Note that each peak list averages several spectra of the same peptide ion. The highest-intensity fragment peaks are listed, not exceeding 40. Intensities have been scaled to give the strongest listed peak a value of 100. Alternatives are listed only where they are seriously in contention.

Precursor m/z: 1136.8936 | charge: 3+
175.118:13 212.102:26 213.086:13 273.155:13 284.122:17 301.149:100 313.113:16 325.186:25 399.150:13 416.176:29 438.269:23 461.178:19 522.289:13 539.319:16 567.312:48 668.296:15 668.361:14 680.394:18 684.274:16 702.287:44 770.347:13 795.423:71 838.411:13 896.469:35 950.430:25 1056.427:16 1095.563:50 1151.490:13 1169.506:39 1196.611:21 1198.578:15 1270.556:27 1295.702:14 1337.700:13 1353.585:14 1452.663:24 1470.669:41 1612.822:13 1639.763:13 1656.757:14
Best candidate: SGGVC[+57.0215]GPSPPC[+57.0215]ITTVSVNESLLTPLNLEIDPNA
Posterior probability: 90%
Modifications: carbamidomethylation on C5 and carbamidomethylation on C11; Explained intensity: 68%; Backbone bonds with an ion: 11 of 32; Order not fixed by the main ion series: S1-V4, G6-S8, P9-C11, T14-V15, S16-V17, N18-L22, P24-I29, D30-A33
Peak assignments: 416.18 [y4+], 1095.56 [y10+], 1196.61 [y11+], 301.15 [b4+], 461.18 [b5+], 702.29 [b8+], 1056.43 [b11+], 1169.51 [b12+], 1270.56 [b13+], 1470.67 [b15+], 1656.76 [b17+], 284.12 [y3-NH3+], 399.15 [y4-NH3+], 684.27 [b8-H2O+], 1151.49 [b12-H2O+], 1353.59 [b14-H2O+], 1452.66 [b15-H2O+], 273.16 [a4+], 212.10 [int. PN], 213.09 [int. DP], 325.19 [int. PLN], 438.27 [int. PLNL], 567.31 [int. PLNLE], 680.39 [int. PLNLEI]

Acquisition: Organism(s): Homo sapiens. The peptide ions were fragmented by HCD.